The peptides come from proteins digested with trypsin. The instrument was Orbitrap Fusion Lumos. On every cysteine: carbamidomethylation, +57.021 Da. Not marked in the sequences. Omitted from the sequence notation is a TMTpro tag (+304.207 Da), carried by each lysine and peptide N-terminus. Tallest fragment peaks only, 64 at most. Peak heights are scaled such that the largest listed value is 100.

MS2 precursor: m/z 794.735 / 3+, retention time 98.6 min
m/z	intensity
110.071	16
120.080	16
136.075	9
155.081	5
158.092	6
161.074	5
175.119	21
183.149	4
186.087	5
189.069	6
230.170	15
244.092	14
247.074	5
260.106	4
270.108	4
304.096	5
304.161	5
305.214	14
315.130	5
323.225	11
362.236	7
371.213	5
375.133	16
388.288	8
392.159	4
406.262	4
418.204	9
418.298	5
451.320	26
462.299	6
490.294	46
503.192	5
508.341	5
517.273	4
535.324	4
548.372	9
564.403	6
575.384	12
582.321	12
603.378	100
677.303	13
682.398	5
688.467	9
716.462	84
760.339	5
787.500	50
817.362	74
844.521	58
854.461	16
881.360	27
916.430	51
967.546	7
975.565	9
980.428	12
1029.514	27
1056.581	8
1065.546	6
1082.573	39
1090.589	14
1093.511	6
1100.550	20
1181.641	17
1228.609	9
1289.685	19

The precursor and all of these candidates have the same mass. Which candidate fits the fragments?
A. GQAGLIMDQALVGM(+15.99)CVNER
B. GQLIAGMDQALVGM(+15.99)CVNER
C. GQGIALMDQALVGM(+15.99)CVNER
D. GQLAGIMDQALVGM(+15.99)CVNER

Result: B, GQLIAGMDQALVGM(+15.99)CVNER. For the b and y ions, the match counts are 14 for A, 17 for B, 14 for C and 15 for D.

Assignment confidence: very strong, 99%
Matched peaks: y1-17 = 158.092, internal GM-28 = 161.074, y1 = 175.119, internal GM = 189.069, internal DQ = 244.092, internal MD = 247.074, internal CV = 260.106, internal GMD = 304.096, y2 = 304.161, tag ion = 305.214, internal DQA = 315.130, b1 = 362.236, internal MDQ = 375.133, y3 = 418.204, a2 = 462.299, b2 = 490.294, internal CVNE = 503.192, y4 = 517.273, a3 = 575.384, b3 = 603.378, y5 = 677.303, a4 = 688.467, b4 = 716.462, y6-64 = 760.339, b5 = 787.500, y7-64 = 817.362, b6 = 844.521, y7 = 881.360, y8-64 = 916.430, b7 = 975.565, y8 = 980.428, y9-64 = 1029.514, b8 = 1090.589, y9 = 1093.511, y10-64 = 1100.550, y11-64 = 1228.609, b10 = 1289.685